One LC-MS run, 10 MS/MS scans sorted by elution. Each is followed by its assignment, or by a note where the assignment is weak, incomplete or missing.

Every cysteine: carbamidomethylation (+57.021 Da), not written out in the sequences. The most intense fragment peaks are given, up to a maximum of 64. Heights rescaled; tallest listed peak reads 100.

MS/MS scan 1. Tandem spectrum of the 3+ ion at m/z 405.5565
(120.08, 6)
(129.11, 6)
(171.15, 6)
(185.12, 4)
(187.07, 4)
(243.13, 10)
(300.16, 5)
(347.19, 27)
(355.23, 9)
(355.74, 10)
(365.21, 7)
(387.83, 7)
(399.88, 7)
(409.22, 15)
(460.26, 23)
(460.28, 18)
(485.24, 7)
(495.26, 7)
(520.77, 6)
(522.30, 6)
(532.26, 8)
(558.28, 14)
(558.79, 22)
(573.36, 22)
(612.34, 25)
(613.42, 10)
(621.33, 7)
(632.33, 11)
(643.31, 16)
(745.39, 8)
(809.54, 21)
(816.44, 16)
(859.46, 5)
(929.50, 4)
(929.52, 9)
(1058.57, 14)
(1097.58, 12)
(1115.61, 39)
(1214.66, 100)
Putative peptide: VGELALHYANK
Match probability: 0.95
Alternative assignments: -
Modified residues: none; Backbone bonds with an ion: 4 of 10; From protein: T-complex protein 1 subunit theta (D915_004022, A0A4E0RZX0); Location: 285-295
Fragment ions:
mz,ion
399.88,parent-NH3 3+
495.26,y4
816.44,y7
929.52,y8
1058.57,y9
1097.58,y10-H2O
1214.66,parent

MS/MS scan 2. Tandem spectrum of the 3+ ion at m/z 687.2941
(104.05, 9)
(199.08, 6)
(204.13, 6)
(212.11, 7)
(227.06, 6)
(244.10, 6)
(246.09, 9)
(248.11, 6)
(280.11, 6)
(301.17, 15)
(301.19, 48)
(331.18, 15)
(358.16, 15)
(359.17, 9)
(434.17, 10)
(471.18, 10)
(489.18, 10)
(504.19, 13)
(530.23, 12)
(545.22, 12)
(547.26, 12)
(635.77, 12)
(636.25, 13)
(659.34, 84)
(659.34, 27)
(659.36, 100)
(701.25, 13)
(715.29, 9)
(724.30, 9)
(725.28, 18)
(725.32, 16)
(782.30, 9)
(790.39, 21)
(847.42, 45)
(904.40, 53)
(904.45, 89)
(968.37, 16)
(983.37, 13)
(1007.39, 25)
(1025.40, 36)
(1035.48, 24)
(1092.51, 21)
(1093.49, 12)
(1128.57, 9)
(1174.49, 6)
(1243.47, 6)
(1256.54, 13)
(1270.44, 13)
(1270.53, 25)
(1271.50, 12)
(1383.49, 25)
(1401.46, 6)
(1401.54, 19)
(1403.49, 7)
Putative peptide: M(ox)YQASGAGGEGMGGMPGGFPGK
Match probability: 0.90
Alternative assignments: -
Modified residues: oxidation on M1; Backbone bonds with an ion: 9 of 21; From protein: Heat shock protein 70 (HSP70, B1NI98); Location: 607-628
Fragment ions:
mz,ion
104.05,M immonium
204.13,y2
212.11,int(PGG)
246.09,int(GMG)
301.19,y3
359.17,int(PGGF)
636.25,b6-H2O
659.36,y7
725.28,b7
790.39,y8
847.42,y9
904.45,y10
968.37,b10
1007.39,b11-H2O
1025.40,b11
1035.48,y11
1092.51,y12
1383.49,b15-H2O
1401.54,b15

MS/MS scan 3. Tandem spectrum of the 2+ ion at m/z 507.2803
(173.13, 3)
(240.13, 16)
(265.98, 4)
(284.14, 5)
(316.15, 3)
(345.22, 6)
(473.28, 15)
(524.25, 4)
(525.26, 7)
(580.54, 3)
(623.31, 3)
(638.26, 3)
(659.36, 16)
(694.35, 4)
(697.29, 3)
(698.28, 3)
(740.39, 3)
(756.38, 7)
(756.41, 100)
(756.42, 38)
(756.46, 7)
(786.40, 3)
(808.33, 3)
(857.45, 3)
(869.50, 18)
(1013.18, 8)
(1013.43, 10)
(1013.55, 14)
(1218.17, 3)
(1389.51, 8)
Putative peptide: GSLPWQGLR
Match probability: 0.99
Alternative assignments: -
Modified residues: none; Backbone bonds with an ion: 5 of 8
Fragment ions:
mz,ion
240.13,b3-H2O
345.22,y3
473.28,y4
659.36,y5
756.42,y6
869.50,y7
1013.55,parent

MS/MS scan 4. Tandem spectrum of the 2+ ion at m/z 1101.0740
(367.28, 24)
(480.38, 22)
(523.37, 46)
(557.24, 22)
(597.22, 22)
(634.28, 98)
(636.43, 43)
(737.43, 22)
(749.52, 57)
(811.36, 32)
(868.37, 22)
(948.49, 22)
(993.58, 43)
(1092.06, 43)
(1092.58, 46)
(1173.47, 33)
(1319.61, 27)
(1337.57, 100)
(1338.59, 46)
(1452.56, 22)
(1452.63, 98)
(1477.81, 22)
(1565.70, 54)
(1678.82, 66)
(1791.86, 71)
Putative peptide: KPALLLLDEATSSLDSENER
Match probability: 0.90
Alternative assignments: -
Modified residues: none; Backbone bonds with an ion: 7 of 19; From protein: ATP-binding cassette sub-family B member (D915_001064, A0A4E0RJ38); Location: 913-932
Fragment ions:
mz,ion
523.37,b5
634.28,y5
749.52,b7
993.58,b9
1092.06,parent-H2O 2+
1337.57,y12
1452.63,y13
1565.70,y14
1791.86,y16

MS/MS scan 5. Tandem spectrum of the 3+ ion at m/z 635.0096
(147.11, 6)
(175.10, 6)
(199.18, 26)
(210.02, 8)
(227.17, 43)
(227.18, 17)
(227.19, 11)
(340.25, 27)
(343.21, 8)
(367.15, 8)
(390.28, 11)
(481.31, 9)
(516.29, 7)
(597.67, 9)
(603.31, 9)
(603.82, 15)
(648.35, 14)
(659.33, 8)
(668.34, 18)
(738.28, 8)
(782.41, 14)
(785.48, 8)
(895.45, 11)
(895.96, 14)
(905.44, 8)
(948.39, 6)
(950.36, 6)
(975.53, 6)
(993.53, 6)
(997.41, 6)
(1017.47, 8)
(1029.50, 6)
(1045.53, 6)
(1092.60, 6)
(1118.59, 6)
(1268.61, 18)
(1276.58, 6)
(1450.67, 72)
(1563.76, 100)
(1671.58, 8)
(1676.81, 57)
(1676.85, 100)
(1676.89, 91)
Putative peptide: LLLLDEATSALDTRSER
Match probability: 0.70
Alternative assignments: anything else, 0.30
Fragment ions:
mz,ion
199.18,a2
648.35,y5
659.33,y12-H2O 2+
668.34,y12 2+
895.45,y16 2+
895.96,y16 2+ isotope
1450.67,y13
1563.76,y14
1676.85,y15

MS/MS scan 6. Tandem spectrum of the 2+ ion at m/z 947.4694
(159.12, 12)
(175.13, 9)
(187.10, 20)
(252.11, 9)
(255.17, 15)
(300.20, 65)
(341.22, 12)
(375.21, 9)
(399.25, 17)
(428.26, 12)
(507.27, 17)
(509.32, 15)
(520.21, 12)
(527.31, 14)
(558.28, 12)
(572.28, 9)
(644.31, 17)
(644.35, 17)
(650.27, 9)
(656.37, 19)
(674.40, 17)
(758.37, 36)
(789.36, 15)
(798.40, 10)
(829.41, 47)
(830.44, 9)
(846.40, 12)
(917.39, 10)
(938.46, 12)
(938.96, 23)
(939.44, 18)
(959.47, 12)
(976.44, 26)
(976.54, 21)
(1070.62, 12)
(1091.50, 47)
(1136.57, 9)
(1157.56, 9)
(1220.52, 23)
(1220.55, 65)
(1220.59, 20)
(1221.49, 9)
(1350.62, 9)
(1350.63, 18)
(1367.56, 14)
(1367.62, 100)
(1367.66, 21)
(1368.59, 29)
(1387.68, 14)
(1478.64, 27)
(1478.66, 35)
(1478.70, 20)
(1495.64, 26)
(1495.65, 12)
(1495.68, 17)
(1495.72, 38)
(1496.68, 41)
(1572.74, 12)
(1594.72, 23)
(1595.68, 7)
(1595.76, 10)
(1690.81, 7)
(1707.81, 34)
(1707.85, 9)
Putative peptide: SVLVQFEDFANHNAFR
Match probability: 0.99
Alternative assignments: -
Modified residues: none; Backbone bonds with an ion: 11 of 15; From protein: Malic enzyme (D915_004108, A0A4E0RCT2); Location: 256-271
Fragment ions:
mz,ion
187.10,b2
252.11,int(NH)
300.20,b3
341.22,int(LVQ)
375.21,int(VQF)
399.25,b4
507.27,y4
509.32,b5-H2O
520.21,int(QFED)
527.31,b5
644.31,y5
656.37,b6-H2O
674.40,b6
758.37,y6
789.36,y13-NH3 2+
829.41,y7
938.46,parent-H2O 2+
938.96,parent-NH3 2+
1091.50,y9
1136.57,b10
1220.55,y10
1367.62,y11
1387.68,b12
1478.64,y12-NH3
1495.68,y12
1572.74,b14
1594.72,y13
1690.81,y14-NH3
1707.81,y14

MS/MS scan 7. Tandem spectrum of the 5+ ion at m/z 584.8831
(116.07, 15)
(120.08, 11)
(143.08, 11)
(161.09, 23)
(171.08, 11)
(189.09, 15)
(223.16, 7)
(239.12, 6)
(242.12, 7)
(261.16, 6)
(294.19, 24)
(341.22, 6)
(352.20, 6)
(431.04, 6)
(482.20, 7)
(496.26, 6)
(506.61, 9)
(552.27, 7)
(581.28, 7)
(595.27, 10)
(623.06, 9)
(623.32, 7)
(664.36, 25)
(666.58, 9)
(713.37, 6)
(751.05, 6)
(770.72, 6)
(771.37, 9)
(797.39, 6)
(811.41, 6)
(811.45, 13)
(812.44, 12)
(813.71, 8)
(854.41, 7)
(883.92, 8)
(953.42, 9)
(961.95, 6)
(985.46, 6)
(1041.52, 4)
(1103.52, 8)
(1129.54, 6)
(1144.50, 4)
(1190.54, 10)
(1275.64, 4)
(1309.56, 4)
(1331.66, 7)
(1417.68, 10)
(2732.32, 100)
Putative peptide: STAGDTHLGGEDFDNRLVSHFIQEFK
Match probability: 0.60
Alternative assignments: anything else, 0.40
Fragment ions:
mz,ion
120.08,F immonium
161.09,a2
171.08,b2-H2O
189.09,b2
242.12,b3-H2O
294.19,y2
506.61,y12 3+
581.28,parent-H2O 5+
664.36,y5
751.05,y19 3+
811.45,y6
2732.32,y24

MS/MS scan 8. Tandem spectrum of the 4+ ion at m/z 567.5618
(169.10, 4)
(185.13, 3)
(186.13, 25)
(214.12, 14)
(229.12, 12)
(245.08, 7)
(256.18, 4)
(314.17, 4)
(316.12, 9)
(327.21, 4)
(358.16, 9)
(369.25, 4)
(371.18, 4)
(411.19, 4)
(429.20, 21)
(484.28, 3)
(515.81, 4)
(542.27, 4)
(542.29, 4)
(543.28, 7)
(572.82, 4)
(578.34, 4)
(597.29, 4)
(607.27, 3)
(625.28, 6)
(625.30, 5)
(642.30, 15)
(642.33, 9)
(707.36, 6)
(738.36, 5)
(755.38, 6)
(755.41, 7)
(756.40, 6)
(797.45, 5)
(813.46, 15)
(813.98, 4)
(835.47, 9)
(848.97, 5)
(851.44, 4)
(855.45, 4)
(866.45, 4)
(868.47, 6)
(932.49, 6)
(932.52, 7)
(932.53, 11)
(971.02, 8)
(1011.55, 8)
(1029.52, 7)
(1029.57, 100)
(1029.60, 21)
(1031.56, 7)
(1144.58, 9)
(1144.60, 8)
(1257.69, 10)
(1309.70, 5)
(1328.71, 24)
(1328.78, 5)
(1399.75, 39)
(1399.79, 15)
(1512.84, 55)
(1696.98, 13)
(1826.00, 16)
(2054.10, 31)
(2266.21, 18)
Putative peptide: NVLDEAILAALDPPKETSSKR
Match probability: 0.99
Alternative assignments: -
Modified residues: none; Backbone bonds with an ion: 14 of 20; From protein: Cell division control protein 42 (D915_004684, A0A4E0S1H8); Location: 171-191
Fragment ions:
mz,ion
186.13,a2
214.12,b2
314.17,int(EAI)
316.12,int(DEA)
358.16,int(LDE)
543.28,int(PKETS)
625.28,b6-NH3
642.30,b6
707.36,y6
738.36,b7-NH3
755.38,b7
813.46,y15 2+
835.47,y7
848.97,y16 2+
851.44,b8-NH3
868.47,b8
932.52,y8
971.02,y18 2+
1011.55,y9-H2O
1029.57,y9
1144.60,y10
1257.69,y11
1328.71,y12
1399.75,y13
1512.84,y14
1696.98,y16
1826.00,y17
2054.10,y19

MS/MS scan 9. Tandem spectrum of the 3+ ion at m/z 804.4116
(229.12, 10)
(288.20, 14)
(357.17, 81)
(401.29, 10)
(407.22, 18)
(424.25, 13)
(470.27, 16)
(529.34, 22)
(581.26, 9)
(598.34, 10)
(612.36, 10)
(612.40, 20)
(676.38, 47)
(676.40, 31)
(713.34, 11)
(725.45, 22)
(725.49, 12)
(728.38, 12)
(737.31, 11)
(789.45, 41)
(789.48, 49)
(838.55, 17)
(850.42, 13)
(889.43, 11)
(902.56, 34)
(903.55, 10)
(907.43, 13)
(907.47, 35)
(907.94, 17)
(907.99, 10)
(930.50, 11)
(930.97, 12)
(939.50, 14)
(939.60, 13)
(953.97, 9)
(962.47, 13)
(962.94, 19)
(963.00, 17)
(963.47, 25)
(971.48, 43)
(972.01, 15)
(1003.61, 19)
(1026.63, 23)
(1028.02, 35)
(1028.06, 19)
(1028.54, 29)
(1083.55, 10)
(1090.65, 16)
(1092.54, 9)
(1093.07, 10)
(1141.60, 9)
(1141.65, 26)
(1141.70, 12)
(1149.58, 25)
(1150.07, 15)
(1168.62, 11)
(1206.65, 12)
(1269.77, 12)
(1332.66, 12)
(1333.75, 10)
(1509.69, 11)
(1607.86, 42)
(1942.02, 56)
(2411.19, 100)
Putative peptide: LDQIQDDSYKDSTLIM(ox)QLLR
Match probability: 0.99
Alternative assignments: -
Modified residues: oxidation on M16; Backbone bonds with an ion: 15 of 19; From protein: 14-3-3 protein gamma subtype (D915_007241, A0A2H1C3P3); Location: 213-232
Fragment ions:
mz,ion
229.12,b2
288.20,y2
357.17,b3
401.29,y3
529.34,y4
676.38,y5
713.34,b6
728.38,y18 3+
789.48,y6
838.55,y7-CH4SO
902.56,y7
907.47,y15 2+
939.60,y8-CH4SO
962.47,y16-H2O 2+
971.48,y16 2+
1003.61,y8
1026.63,y9-CH4SO
1028.02,y17 2+
1083.55,y18-NH3 2+
1090.65,y9
1141.65,y10-CH4SO
1149.58,y19 2+
1333.75,y11
1509.69,b13

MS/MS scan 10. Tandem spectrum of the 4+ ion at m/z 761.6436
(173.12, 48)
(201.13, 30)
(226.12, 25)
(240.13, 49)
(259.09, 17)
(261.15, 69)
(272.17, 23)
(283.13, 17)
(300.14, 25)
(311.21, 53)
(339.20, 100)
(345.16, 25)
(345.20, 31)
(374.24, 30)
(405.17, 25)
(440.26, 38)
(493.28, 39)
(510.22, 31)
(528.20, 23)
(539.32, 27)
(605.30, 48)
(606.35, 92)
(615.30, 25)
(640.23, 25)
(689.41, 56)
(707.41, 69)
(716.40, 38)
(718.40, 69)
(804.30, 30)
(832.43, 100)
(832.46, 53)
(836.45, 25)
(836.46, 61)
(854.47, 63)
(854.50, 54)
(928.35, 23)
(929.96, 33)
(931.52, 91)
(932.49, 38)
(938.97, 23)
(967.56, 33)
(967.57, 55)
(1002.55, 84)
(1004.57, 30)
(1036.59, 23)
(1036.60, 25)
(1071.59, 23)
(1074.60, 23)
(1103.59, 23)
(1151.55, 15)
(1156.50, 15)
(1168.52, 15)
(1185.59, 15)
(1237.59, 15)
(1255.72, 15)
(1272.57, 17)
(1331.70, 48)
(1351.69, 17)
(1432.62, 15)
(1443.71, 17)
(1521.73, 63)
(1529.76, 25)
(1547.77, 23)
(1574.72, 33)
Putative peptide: TVPAAVPGITFLSGGQSEEEAAVNLCAINK
Match probability: 0.90
Alternative assignments: -
Modified residues: only the fixed ones; Backbone bonds with an ion: 11 of 29; From protein: Fructose-bisphosphate aldolase (D915_010447, A0A4E0RVU3); Location: 260-289
Fragment ions:
mz,ion
173.12,a2
201.13,b2
240.13,int(PAA)
261.15,y2
339.20,int(VPAA)
374.24,y3
440.26,b5
493.28,int(PAAVPG)
539.32,b6
605.30,y5
718.40,y6
832.43,y7
929.96,y18-H2O 2+
931.52,y8
1002.55,y9
1036.59,b11-H2O
1185.59,y11-NH3
1443.71,y13-NH3
1529.76,y14-H2O
1547.77,y14

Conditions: Sample species: Fasciola hepatica. The study characterises the protein cargo of extracellular vesicles released in vitro by adult Fasciola hepatica and isolated by a gravity flow dialysis method, comparing it with vesicles from differential centrifugation, and tests their immunomodulatory effects on murine dendritic cells. The deposited data are a shotgun proteomics identification of the gravity-flow vesicles. The sample: material: extracellular vesicles from excretory-secretory products; time: adult stage, 5 h culture; extract: gravity flow dialysis isolation. Protease: trypsin.